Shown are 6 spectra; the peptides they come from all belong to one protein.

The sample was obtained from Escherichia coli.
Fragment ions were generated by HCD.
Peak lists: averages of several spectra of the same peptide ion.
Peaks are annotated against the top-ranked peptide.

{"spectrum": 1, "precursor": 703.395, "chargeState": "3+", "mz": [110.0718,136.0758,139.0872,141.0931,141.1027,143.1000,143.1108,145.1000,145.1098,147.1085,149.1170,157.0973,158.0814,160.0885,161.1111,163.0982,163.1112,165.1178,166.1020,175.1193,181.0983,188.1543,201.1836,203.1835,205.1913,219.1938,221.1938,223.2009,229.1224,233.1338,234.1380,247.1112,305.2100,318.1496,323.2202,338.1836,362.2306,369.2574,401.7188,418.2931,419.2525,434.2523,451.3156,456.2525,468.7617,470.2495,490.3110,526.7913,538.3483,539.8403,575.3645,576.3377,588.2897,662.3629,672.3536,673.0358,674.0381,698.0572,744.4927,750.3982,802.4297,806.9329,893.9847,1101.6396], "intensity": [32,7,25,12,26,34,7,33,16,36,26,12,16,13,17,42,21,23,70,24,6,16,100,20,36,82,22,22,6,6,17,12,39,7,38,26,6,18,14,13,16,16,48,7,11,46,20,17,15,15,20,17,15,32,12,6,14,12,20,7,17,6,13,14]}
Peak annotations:
mz,ion
451.3156,y1
538.3483,y2
576.3377,b2
802.4297,b4
401.7188,b4++
470.2495,b5++
526.7913,b6++
672.3536,b8++
110.0718,imm H
136.0758,imm Y
305.2100,cleaved tag
Interpretation: [iTRAQ8plex]-RDPEHIYQQVSK[iTRAQ8plex]
Chance of being right: 99%

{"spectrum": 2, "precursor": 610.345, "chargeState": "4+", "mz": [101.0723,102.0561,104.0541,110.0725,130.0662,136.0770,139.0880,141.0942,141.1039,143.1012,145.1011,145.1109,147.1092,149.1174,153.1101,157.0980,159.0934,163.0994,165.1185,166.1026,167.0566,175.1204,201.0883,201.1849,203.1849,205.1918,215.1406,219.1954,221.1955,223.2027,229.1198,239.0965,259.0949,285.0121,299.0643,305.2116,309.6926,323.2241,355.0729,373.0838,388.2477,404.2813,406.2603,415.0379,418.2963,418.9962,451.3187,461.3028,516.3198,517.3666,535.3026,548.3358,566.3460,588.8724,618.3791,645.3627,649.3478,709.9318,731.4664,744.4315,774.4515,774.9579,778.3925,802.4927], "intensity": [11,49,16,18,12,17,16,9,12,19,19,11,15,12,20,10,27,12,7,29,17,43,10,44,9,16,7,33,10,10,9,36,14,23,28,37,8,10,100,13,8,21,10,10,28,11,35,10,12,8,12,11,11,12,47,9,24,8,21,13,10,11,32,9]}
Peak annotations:
mz,ion
175.1204,y1
516.3198,y4
645.3627,y5
744.4315,y6
588.8724,y7++
709.9318,y9++
774.4515,y10++
406.2603,b1
535.3026,b2
649.3478,b3
778.3925,b4
102.0561,imm E
305.2116,cleaved tag
774.9579,y10++ M+1
Interpretation: [iTRAQ8plex]-TENELEEIK[iTRAQ8plex]VELIDR
Chance of being right: 99%

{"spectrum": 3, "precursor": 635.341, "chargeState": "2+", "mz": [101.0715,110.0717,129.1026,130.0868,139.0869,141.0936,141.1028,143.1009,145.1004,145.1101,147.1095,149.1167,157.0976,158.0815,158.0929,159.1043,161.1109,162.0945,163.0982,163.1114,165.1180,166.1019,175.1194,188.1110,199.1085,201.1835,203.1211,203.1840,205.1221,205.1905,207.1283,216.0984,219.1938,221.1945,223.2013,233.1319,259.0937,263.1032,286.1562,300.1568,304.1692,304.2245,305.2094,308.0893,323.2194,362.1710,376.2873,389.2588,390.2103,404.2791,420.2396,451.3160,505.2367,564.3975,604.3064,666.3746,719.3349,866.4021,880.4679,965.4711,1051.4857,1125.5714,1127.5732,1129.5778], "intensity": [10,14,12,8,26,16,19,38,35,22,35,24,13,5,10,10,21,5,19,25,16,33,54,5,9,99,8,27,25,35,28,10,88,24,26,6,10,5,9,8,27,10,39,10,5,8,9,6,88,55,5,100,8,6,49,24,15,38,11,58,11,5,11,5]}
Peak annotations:
mz,ion
175.1194,y1
390.2103,y3
505.2367,y4
604.3064,y5
719.3349,y6
866.4021,y7
404.2791,b1
666.3746,b3
880.4679,b5
158.0929,y1-NH3
376.2873,a1
362.1710,internal FDV
101.0715,imm Q
305.2094,cleaved tag
Interpretation: [iTRAQ8plex]-VFDVDSQR
Chance of being right: 99%

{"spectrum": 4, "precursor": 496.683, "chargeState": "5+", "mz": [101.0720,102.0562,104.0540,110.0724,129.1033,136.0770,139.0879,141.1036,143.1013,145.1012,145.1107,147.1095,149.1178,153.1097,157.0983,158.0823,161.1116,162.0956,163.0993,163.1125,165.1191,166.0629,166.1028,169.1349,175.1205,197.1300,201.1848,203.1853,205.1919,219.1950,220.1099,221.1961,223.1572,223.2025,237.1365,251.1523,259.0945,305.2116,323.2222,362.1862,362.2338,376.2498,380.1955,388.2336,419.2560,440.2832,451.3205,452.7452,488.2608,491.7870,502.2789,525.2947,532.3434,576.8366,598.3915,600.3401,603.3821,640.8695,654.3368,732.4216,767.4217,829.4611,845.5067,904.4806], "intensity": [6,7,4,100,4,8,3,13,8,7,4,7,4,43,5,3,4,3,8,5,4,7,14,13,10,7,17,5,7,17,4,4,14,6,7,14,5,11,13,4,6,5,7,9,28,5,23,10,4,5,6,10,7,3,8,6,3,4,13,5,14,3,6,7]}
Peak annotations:
mz,ion
175.1205,y1
388.2336,y4
525.2947,y5
654.3368,y6
767.4217,y7
904.4806,y8
452.7452,y8++
502.2789,y9++
600.3401,y11++
419.2560,b1
532.3434,b2
603.3821,b3
732.4216,b4
845.5067,b5
491.7870,b6++
576.8366,b8++
640.8695,b9++
129.1033,internal GV-CO
157.0983,internal GV
169.1349,internal PV-CO
197.1300,internal PV
223.1572,internal LH-CO
237.1365,internal VH
251.1523,internal LH
362.1862,internal ELH-H2O
380.1955,internal ELH
101.0720,imm Q
102.0562,imm E
110.0724,imm H
305.2116,cleaved tag
Interpretation: [iTRAQ8plex]-NLAELHIGQPVVHLEHGVGR
Chance of being right: 99%

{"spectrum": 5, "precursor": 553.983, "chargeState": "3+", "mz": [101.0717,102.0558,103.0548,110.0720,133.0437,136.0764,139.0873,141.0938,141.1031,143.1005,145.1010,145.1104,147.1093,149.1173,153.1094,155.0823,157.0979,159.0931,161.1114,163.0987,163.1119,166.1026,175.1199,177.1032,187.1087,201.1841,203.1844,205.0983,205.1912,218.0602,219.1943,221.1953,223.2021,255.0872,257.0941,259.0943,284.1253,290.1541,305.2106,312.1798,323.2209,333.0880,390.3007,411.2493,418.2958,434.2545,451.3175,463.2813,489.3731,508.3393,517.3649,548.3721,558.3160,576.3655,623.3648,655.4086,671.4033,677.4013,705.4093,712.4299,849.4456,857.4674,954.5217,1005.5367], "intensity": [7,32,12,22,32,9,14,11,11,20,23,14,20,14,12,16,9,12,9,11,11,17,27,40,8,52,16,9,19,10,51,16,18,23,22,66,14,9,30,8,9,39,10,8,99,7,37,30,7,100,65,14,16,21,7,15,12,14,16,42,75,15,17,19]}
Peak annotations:
mz,ion
451.3175,y1
508.3393,y2
655.4086,y3
712.4299,y4
418.2958,b1
517.3649,b2
677.4013,b3
849.4456,b5
1005.5367,b7
390.3007,a1
489.3731,a2
333.0880,internal C[Carbamidomethyl]GD
133.0437,imm C(cam)
305.2106,cleaved tag
Interpretation: [iTRAQ8plex]-LVC[Carbamidomethyl]GDVGFGK[iTRAQ8plex]
Chance of being right: 99%

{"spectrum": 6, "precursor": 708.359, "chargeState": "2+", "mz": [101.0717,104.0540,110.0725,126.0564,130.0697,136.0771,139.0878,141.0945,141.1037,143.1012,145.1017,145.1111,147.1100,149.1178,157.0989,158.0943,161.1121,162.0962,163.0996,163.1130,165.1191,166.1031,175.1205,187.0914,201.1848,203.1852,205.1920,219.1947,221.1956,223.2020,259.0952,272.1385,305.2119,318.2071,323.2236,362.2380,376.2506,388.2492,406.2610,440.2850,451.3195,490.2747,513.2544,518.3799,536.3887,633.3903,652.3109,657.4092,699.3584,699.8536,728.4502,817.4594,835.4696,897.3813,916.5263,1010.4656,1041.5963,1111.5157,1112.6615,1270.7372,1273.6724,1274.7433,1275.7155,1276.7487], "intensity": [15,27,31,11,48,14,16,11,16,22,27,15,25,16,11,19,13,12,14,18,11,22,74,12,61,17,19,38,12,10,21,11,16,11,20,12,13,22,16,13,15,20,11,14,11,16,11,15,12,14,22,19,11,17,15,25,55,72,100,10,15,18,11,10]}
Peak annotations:
mz,ion
175.1205,y1
897.3813,y8
1010.4656,y9
406.2610,b1
633.3903,b3
835.4696,b5
158.0943,y1-NH3
817.4594,b5-H2O
699.3584,precursor-H2O++
699.8536,precursor-NH3++
104.0540,imm M
305.2119,cleaved tag
Interpretation: [iTRAQ8plex]-TLNMAMSGMR
Chance of being right: 99%

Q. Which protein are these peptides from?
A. Transcription-repair-coupling factor (mfd, P30958).

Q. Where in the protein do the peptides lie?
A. VFDVDSQR (194-201), RDPEHIYQQVSK (239-250), NLAELHIGQPVVHLEHGVGR (473-492), LVCGDVGFGK (625-634), TLNMAMSGMR (762-771), TENELEEIKVELIDR (1035-1049).

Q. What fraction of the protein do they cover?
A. The coverage comes to 75 of 1148 residues, or 7%.